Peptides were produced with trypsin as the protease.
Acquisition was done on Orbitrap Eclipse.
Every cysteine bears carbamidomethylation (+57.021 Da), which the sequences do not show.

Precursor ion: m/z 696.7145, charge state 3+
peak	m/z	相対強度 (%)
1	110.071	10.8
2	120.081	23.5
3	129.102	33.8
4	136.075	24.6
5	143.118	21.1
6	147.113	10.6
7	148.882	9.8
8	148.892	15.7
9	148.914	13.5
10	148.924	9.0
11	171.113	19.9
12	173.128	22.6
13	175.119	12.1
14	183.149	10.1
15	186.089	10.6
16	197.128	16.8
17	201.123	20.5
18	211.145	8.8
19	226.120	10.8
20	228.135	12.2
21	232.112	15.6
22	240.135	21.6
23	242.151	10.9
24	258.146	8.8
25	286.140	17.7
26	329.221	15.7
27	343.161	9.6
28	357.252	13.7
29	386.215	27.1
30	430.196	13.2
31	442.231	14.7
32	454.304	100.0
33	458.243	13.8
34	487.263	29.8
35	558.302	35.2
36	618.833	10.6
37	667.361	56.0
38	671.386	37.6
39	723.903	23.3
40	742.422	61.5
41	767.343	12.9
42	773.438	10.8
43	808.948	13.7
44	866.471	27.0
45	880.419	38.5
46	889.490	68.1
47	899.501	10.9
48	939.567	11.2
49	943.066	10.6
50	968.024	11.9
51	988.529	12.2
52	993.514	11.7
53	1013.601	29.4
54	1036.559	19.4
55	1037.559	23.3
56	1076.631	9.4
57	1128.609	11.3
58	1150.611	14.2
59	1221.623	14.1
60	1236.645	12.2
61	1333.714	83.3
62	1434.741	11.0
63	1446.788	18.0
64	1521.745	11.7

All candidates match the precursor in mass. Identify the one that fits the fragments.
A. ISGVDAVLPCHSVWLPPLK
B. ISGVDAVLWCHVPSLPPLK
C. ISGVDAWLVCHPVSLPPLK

Chosen: A (ISGVDAVLPCHSVWLPPLK).

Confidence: confident
Fragment assignments: 454.304 [y4], 1333.714 [y11], 667.361 [y11(2+)], 129.102 [y1-18], 866.471 [y15(2+)], 723.903 [y12(2+)], 173.128 [a2], 240.135 [b3-18], 201.123 [b2], 1446.788 [y12], 286.140 [int VDA], 808.948 [y14(2+)], 357.252 [y3], 1236.645 [y10], 1521.745 [b14], 939.567 [y8], 110.071 [imm H], 773.438 [y13(2+)], 147.113 [y1], 618.833 [y10(2+)], 343.161 [int GVDA], 1076.631 [y9], 258.146 [b3]